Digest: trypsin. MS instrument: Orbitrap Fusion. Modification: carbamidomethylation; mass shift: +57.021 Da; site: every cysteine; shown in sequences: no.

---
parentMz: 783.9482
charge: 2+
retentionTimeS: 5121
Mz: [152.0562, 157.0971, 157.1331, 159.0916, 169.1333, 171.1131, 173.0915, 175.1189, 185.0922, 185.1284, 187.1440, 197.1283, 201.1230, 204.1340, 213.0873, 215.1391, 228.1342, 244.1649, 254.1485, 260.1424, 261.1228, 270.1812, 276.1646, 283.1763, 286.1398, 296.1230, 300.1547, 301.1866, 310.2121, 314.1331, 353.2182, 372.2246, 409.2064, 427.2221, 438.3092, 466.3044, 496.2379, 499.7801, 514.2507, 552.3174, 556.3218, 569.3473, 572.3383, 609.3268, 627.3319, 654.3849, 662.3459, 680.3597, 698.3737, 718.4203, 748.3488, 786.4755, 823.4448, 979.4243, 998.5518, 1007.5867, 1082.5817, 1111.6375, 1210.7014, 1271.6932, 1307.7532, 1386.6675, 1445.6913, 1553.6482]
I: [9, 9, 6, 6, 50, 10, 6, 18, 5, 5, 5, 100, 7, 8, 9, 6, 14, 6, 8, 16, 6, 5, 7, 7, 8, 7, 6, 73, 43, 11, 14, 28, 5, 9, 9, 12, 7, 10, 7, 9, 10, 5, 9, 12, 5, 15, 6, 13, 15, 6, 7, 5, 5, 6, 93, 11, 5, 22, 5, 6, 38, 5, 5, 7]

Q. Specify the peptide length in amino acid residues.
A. 15 amino acid residues.

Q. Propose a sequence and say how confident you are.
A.
* MKPVLPDTLSIAPGK, probability 0.99

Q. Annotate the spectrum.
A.
998.55: y10
301.19: y3
310.21: PVL internal
1307.75: y13
372.22: y4
1111.64: y11
260.14: b2
654.38: y13²⁺
314.13: PDT internal
556.32: y11²⁺
499.78: y10²⁺
572.34: y6
552.32: b5-NH3
438.31: KPVL internal
204.13: y2
514.25: PDTLS internal
283.18: y3-H2O
296.12: PDT-H2O internal
718.42: y14²⁺
627.33: PDTLSI internal
1082.58: b10
1210.70: y12
569.35: b5
786.48: y8

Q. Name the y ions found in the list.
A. y2, y3, y4, y6, y8, y10, y11, y12, y13 and y14.

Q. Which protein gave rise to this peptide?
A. Uncharacterized protein (SPO2769, Q5LPT0, Ruegeria pomeroyi), residues 1 to 15.